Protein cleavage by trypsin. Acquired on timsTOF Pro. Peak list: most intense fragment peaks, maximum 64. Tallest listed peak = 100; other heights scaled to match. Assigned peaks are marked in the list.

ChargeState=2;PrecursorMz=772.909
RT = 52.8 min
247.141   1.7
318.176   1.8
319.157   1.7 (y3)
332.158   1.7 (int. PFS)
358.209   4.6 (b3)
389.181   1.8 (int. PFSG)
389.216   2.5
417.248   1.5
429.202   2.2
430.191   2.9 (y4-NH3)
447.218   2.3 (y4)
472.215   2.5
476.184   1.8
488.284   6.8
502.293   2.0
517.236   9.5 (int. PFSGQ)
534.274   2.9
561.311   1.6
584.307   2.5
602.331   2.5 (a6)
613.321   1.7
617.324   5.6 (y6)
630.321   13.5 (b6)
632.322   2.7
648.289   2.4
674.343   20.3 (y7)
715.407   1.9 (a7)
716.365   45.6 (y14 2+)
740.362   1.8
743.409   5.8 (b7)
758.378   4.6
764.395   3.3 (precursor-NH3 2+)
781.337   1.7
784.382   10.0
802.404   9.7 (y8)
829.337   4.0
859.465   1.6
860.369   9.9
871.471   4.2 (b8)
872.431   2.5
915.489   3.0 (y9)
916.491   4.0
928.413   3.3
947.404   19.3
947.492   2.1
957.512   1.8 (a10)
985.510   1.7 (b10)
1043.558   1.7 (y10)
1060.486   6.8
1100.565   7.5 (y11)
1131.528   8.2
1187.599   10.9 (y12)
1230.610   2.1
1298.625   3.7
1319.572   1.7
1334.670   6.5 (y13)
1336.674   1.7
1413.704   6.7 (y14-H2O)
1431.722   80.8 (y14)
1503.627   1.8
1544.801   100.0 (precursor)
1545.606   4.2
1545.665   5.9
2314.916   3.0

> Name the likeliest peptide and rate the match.
IPFSGQIQGGLQDGK
Chance of being right: 99%

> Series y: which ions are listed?
y3, y4, y6, y7, y8, y9, y10, y11, y12, y13 and y14.

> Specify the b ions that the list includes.
b3, b6, b7, b8 and b10.

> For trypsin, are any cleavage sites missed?
Missed sites: 0.